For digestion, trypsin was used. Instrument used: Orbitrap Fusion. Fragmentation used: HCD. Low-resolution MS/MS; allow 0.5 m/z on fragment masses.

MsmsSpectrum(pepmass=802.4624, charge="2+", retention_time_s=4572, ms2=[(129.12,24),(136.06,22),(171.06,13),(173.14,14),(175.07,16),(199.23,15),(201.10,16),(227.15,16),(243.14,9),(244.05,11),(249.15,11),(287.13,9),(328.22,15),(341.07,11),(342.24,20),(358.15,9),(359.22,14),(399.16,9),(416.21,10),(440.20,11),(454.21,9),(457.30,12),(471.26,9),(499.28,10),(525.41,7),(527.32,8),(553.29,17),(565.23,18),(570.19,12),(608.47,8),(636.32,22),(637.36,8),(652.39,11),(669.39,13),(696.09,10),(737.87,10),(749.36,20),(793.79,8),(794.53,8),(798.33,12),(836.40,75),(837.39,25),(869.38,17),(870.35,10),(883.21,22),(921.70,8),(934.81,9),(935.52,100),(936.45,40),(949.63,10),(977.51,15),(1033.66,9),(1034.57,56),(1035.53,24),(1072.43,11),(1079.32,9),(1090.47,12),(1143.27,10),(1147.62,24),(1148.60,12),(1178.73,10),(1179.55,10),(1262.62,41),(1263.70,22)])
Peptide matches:
1. VAK(carb)DLVVSLAYQVR [highly likely, 85%]
2. another sequence or form [less likely, 15%]
Elemental formula: C72H122N20O21
Calculated mass: 1602.9093 Da
Intensity explained: 56%
Cleavages seen: 10 of 13
Residues whose order the peaks leave open: V1-A2, Y11-V13
Peaks accounted for: 175.07 y_1 +R, 565.23 y_4 +YQV, 636.32 y_5 +A, 749.36 y_6 +L, 836.40 y_7 +S, 935.52 y_8 +V, 1034.57 y_9 +V, 1147.62 y_10 +L, 1262.62 y_11 +D, 171.06 b_2 +VA, 342.24 b_3 +K(carb), 457.30 b_4 +D, 570.19 b_5 +L, 669.39 b_6 +V, 440.20 b_4-NH3, 553.29 b_5-NH3, 652.39 b_6-NH3, 136.06 immonium Y, 637.36 y_5 isotope, 936.45 y_8 isotope, 1035.53 y_9 isotope, 1148.60 y_10 isotope, 1263.70 y_11 isotope